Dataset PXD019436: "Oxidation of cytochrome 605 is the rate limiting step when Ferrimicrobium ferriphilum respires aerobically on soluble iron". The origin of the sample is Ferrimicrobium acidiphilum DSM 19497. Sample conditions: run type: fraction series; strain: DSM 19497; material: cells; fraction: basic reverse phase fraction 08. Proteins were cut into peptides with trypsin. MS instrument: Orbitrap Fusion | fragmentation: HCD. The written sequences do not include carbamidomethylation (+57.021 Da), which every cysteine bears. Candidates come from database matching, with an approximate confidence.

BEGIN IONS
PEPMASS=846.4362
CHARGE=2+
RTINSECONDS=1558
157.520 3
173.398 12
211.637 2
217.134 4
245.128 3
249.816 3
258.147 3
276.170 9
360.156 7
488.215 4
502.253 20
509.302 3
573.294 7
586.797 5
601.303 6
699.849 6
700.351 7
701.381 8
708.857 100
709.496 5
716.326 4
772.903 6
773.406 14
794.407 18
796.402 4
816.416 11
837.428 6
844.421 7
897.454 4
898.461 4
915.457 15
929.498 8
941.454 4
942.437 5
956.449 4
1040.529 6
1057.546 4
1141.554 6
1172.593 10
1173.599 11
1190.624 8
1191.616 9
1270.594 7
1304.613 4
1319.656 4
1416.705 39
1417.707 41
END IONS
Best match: FKPFDQIDKAPEEK - 99%
Mods: none | Formula: C78H118N18O24 | Monoisotopic mass: 1690.8566 Da | Precursor error: +0.7 ppm | Matched intensity: 73% | Bonds covered: 11 of 13 | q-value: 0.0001 | Protein's organism: Ferrimicrobium acidiphilum
Peak labels: 708.857 = b12++, 1417.707 = b12 13C, 1416.705 = b12, 502.253 = y4, 816.416 = y7, 1173.599 = b10-NH3, 1172.593 = y10, 276.170 = b2, 1190.624 = b10, 701.381 = y6, 929.498 = y8, 573.294 = y5, 360.156 = internal PFD, 700.351 = b12-NH3++, 1040.529 = y9-NH3, 837.428 = precursor-H2O++, 699.849 = b12-H2O++, 601.303 = internal PFDQI, 772.903 = y13++, 586.797 = y10++, 1319.656 = y11, 716.326 = internal PFDQID, 1057.546 = y9, 488.215 = internal PFDQ, 217.134 = internal PF-CO, 258.147 = y2-H2O, 245.128 = internal PF